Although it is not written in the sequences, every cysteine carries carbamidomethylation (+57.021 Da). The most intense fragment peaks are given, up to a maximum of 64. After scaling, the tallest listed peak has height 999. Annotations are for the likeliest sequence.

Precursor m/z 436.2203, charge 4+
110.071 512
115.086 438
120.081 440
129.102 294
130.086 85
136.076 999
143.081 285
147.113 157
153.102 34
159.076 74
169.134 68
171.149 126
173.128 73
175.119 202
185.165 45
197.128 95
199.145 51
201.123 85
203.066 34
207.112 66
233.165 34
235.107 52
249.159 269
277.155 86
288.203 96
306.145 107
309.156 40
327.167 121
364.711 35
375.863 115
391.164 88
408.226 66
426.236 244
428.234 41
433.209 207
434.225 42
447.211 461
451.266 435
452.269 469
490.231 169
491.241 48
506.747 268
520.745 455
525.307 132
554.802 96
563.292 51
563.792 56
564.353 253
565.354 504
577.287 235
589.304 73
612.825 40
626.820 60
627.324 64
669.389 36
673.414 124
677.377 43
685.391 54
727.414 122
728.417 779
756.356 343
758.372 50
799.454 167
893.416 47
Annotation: [(110.071, "imm H"), (120.081, "imm F"), (129.102, "y1-H2O+"), (130.086, "y1-NH3+"), (147.113, "y1+"), (327.167, "y3-CH4SO+"), (391.164, "y3+"), (426.236, "y4-CH4SO+"), (447.211, "b6++"), (490.231, "y4+"), (520.745, "b7++"), (577.287, "b8++"), (589.304, "y5+"), (626.820, "b9++"), (627.324, "b9++ isotope"), (756.356, "b5+"), (893.416, "b6+")]
Call: FREWHHFLVVN[Ammonia-loss]M[Oxidation]K (0.75)
Neutral mass: 1740.852 Da

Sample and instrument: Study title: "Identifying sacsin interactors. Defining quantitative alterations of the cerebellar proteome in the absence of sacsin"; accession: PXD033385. Species listed for the study: Homo sapiens and Mus musculus. Sample details: strain: C57BL/6; material: cerebellum; genotype: wild type; extract: whole tissue lysate (8 M urea); method: Orbitrap Exploris 480. Digested with trypsin. Fragmentation was done with HCD.